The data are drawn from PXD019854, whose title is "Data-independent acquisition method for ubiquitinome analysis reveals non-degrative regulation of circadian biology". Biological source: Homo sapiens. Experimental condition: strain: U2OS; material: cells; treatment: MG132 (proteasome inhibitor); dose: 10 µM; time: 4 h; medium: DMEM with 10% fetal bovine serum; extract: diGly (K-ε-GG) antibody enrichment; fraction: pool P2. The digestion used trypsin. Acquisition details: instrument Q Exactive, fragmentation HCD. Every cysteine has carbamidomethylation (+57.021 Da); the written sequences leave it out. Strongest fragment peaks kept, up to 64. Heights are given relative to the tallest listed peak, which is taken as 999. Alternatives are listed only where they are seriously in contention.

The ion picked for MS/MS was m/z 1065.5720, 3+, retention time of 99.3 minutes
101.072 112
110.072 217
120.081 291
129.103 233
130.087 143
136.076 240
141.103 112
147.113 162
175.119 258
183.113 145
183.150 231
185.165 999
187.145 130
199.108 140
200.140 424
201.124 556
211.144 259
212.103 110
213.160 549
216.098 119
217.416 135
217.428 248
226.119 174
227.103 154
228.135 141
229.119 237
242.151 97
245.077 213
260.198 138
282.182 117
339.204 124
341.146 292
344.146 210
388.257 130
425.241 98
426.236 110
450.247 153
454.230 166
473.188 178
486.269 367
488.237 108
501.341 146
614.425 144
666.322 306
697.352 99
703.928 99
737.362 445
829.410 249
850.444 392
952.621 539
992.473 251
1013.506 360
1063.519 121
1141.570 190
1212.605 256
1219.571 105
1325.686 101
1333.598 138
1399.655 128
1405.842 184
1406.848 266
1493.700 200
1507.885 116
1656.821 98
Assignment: DLDELSRYPEDK[GG]ITPENLPQILLQLK
Probability: 99%
PTMs: a diglycine remnant of ubiquitin on K12 | Elemental formula: C142H232N36O47 | Calculated mass: 3193.6871 Da | Error: +2.2 ppm | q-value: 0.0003 | Source protein: Matrin-3 (MATR3, P43243) | Precursor neutral mass: 3193.694 Da
Marked peaks:
imm Q	101.07
y1-H2O	129.10
y1-NH3	130.09
imm Y	136.08
y1	147.11
a2	201.12
b2	229.12
y2	260.20
LPQ internal	339.20
PEN internal	341.15
b3	344.15
y3	388.26
PENL internal	454.23
b4	473.19
ELSR internal	486.27
y4	501.34
y5	614.43
PEDK[GG]I internal	697.35
b7	829.41
y8	952.62
b8	992.47
b11	1333.60
y12	1405.84
y12 M+1	1406.85